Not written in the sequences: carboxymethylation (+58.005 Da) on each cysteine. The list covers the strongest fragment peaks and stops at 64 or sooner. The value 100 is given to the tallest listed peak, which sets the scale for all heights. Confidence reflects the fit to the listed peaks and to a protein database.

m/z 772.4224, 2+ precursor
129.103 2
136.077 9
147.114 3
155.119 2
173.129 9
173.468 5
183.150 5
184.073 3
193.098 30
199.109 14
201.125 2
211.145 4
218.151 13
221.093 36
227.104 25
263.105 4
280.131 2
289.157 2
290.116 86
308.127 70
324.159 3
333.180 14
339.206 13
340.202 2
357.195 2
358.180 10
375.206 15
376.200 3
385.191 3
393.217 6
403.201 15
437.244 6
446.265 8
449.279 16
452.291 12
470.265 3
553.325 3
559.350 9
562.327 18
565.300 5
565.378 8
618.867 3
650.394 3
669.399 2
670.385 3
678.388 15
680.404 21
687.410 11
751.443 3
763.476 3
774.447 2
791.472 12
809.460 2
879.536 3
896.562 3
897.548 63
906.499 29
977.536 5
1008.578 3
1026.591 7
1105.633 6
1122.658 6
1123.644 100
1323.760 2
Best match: GYSLPEPIQLLN[Deamidated]AK
Assignment confidence: 0.99
Formula: C71H114N16O22
Calculated mass: 1542.8294 Da
Precursor mass error: +0.6 ppm
Cleavages seen: 11 of 13
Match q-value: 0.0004
From protein: Bifunctional ligase/repressor BirA (birA, P06709)
Organism: Escherichia coli
Precursor neutral mass: 1542.830 Da
Assigned peaks: 147.114: y1 +K, 218.151: y2 +A, 333.180: y3 +N[Deamidated], 446.265: y4 +L, 559.350: y5 +L, 687.410: y6 +Q, 897.548: y8 +PI, 449.279: y8²⁺, 1026.591: y9 +E, 1123.644: y10 +P, 562.327: y10²⁺, 618.867: y11²⁺ +L, 1323.760: y12 +S, 221.093: b2 +GY, 308.127: b3 +S, 129.103: y1-H2O, 201.125: y2-NH3, 670.385: y6-NH3, 1008.578: y9-H2O, 1105.633: y10-H2O, 553.325: y10-H2O²⁺, 290.116: b3-H2O, 403.201: b4-H2O, 193.098: a2, 280.131: a3, 183.150: LP-CO internal, 199.109: PE-CO internal, 211.145: LP internal, 227.104: PE internal, 324.159: PEP internal, 339.206: PIQ internal, 437.244: LPEP internal, 452.291: PIQL internal, 470.265: QLLN[Deamidated] internal, 565.300: PEPIQ internal, 565.378: PIQLL internal, 678.388: PEPIQL internal, 680.404: PIQLLN[Deamidated] internal, 136.077: immonium Y

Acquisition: In terms of species, the sample is from Homo sapiens. Experimental condition: material: immortalized podocytes, streptavidin pulldown; treatment: BioID bait Rac1; genotype: wild type. Proteolysis: trypsin. Instrument = Orbitrap Fusion.